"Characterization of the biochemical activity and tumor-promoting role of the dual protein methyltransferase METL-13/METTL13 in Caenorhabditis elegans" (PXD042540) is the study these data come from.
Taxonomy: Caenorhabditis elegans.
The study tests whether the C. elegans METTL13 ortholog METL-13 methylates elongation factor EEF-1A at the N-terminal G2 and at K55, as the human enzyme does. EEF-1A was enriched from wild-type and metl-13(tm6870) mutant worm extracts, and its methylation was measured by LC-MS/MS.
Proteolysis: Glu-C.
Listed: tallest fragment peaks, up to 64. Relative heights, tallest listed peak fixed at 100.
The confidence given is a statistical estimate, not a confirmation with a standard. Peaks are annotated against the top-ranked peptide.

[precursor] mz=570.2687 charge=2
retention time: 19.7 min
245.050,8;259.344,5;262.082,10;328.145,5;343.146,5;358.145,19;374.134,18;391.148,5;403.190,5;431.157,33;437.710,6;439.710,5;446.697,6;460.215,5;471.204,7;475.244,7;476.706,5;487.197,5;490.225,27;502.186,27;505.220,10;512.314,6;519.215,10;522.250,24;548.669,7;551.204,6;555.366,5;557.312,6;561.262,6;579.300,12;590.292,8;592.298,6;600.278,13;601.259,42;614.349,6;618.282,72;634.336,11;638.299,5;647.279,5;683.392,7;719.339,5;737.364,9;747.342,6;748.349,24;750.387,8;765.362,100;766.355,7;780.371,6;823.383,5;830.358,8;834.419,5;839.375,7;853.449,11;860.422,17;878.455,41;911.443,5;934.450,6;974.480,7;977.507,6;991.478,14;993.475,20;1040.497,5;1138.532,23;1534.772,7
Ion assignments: 374.134 (b3-NH3) | 431.157 (b4-NH3) | 502.186 (b5-NH3) | 505.220 (y4-NH3) | 519.215 (b5) | 522.250 (y4) | 561.262 (parent-H2O++) | 590.292 (a6) | 600.278 (b6-H2O) | 601.259 (b6-NH3) | 618.282 (b6) | 747.342 (b7-H2O) | 860.422 (b8-H2O)
Peptide matches: {"EFNGAVFINE": "90%"}
PTMs: none
Molecular formula: C52H74N12O17
Precursor mass error: -5.8 ppm
Backbone bonds with an ion: 2 of 9
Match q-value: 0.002
Source protein: Glutamyl endopeptidase (sspA, P0C1U8)
Residues: 259-268
Termini: one end was not made by the enzyme